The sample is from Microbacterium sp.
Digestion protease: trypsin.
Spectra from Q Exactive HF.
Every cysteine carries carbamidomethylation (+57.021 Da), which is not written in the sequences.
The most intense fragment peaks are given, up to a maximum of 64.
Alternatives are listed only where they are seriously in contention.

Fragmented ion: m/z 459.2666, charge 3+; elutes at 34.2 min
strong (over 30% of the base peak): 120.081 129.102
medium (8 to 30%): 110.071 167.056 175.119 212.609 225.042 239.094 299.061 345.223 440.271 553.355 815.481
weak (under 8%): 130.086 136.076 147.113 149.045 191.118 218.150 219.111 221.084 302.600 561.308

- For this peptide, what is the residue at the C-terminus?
  Residue: lysine (K).

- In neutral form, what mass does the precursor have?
  Mass (neutral) 1374.778 Da, computed as (m/z − 1.00728) × 3.

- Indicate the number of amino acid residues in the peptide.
  Number of residues: 11.

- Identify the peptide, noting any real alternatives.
  FADKVYVIHRK
Confidence: firm, 99%

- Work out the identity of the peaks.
  110.071 = imm H, 120.081 = imm F, 129.102 = y1-H2O, 130.086 = y1-NH3, 136.076 = imm Y, 147.113 = y1, 191.118 = a2, 219.111 = b2, 440.271 = y3, 553.355 = y4, 561.308 = b5, 815.481 = y6

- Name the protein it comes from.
  Thioredoxin reductase (trxB, A0AAD3X076, Microbacterium maritypicum), residues 165 to 175 (shared; other genes: 1).

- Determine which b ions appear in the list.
  b2 and b5.

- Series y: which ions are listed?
  y1, y3, y4 and y6.